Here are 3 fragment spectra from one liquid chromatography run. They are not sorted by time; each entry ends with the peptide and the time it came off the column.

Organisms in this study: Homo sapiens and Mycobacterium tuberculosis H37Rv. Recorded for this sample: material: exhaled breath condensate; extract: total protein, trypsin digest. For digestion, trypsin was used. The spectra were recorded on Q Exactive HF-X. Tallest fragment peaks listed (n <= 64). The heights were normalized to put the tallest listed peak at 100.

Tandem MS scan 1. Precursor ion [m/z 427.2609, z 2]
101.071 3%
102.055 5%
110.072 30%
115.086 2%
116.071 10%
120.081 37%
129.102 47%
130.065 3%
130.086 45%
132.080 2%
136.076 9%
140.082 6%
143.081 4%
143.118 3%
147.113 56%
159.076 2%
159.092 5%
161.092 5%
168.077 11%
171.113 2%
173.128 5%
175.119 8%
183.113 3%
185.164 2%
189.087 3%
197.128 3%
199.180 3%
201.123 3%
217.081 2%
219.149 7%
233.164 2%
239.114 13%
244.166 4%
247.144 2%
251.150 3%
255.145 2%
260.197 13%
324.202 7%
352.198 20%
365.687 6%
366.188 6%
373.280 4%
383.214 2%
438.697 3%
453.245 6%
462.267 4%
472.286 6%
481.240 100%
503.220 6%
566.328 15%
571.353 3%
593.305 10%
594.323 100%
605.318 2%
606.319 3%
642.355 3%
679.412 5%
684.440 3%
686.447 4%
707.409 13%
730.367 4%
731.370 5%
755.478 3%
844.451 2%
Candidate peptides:
1. HTIEILK, strong, 90%
What each peak is: y1 147.113, y2 260.197, y3 373.280, b2 239.114, b3 352.198, b4 481.240, b5 594.323, b6 707.409, y1-H2O 129.102, y1-NH3 130.086, a3 324.202, a4 453.245, a5 566.328, a6 679.412, Imm-E 102.055, Imm-H 110.072
RT (min): 37.3

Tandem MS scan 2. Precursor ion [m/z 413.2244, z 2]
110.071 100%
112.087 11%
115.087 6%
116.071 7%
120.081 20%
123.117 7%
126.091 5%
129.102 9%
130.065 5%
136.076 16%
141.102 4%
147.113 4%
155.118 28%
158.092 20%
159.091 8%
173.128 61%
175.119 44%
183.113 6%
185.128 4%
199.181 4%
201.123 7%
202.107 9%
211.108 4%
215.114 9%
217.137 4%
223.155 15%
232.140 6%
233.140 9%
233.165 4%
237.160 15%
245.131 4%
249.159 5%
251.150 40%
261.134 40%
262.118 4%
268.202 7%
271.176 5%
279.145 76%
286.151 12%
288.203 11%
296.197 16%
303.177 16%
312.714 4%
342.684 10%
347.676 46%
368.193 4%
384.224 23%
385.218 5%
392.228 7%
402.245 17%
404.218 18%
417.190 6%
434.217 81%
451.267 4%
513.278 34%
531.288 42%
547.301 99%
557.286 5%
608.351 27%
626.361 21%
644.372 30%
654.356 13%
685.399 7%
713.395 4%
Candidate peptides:
1. (fo)-LHIMAGR, strong, 90%
What each peak is: y1 175.119, y2 232.140, y3 303.177, y4 434.217, y5 547.301, y6²⁺ 342.684, b2 279.145, b3 392.228, y1-NH3 158.092, y2-NH3 215.114, y3-NH3 286.151, y4-NH3 417.190, b2-H2O 261.134, a2 251.150, parent-H2O²⁺ 404.218, IM-CO internal 217.137, IM internal 245.131, Imm-H 110.071, Imm-R-NH3 112.087
RT (min): 34.2

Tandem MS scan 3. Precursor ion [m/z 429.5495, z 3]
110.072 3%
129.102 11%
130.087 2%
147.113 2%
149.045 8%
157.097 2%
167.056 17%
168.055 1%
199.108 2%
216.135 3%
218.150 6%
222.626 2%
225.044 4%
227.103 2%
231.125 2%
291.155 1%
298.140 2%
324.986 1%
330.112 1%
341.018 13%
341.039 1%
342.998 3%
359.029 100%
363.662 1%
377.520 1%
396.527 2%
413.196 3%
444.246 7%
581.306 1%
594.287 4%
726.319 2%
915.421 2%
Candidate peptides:
1. VGSKCCKHPEAK, very strong, 99%
What each peak is: y1 147.113, y2 218.150, y4 444.246, y4²⁺ 222.626, y5 581.306, y5²⁺ 291.155, y8 915.421, y10³⁺ 377.520, y11²⁺ 594.287, y11³⁺ 396.527, b2 157.097, y1-NH3 130.087, b8-H2O²⁺ 413.196, a2 129.102, a3 216.135, PEA internal 298.140, Imm-H 110.072
RT (min): 12.7